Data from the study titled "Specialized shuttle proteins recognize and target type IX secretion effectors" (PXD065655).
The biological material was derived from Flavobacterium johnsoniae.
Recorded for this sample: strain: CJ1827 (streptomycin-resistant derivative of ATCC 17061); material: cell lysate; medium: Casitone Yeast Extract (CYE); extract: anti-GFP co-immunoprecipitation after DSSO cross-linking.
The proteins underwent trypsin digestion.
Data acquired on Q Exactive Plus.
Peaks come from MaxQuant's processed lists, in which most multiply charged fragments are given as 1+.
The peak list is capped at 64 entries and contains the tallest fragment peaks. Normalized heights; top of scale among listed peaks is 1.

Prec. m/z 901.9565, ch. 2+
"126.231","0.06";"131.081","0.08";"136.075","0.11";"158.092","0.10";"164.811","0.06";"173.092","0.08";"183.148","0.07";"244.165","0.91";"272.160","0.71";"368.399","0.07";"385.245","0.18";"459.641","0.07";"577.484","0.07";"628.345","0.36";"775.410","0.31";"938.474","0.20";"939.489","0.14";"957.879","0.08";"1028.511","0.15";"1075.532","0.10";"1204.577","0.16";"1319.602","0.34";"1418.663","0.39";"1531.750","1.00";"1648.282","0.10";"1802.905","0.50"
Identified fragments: 131.08 a1 | 136.08 imm Y | 158.09 y1-NH3 | 244.17 a2 | 272.16 b2 | 385.25 b3 | 628.35 y5 | 775.41 y6 | 938.47 y7 | 1028.51 b8 | 1075.53 y8 | 1204.58 y9 | 1319.60 y10 | 1418.66 y11 | 1531.75 y12 | 1802.91 precursor
Candidate: [+57.0215]-TIIVDEHYFPEINR 0.50
Observed mass: 1801.898 Da